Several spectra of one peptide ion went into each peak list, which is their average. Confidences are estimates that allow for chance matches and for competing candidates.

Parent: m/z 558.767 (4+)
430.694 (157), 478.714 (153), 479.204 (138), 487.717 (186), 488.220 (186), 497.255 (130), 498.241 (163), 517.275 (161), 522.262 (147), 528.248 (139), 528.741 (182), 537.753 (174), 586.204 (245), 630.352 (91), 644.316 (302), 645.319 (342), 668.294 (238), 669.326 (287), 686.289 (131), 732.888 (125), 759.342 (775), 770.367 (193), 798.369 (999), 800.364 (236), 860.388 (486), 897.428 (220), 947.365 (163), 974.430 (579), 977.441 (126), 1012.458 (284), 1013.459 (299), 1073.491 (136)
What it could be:
1. LVDHGFEVDFVNTDFNHAR (99%)
PTMs: none | Theoretical neutral mass: 2231.0396 Da | Stretches of unproven order: L1-G5, N16-R19
Peak labels: 798.369 b7 | 759.342 y6 | 974.430 y8 | 860.388 y7 | 644.316 y5 | 1013.459 b9 M+1 | 669.326 b6 | 1012.458 b9 | 668.294 y11++ | 897.428 b8 | 770.367 a7 | 487.717 y8++ | 488.220 y8++ M+1 | 528.741 y9-NH3++ | 430.694 y7++ | 478.714 y8-H2O++ | 522.262 b5 | 528.248 y9-H2O++ | 479.204 y8-NH3++ | 1073.491 y9 | 497.255 y4

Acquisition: Sample source (organism): Zea mays. Ions fragmented via CID.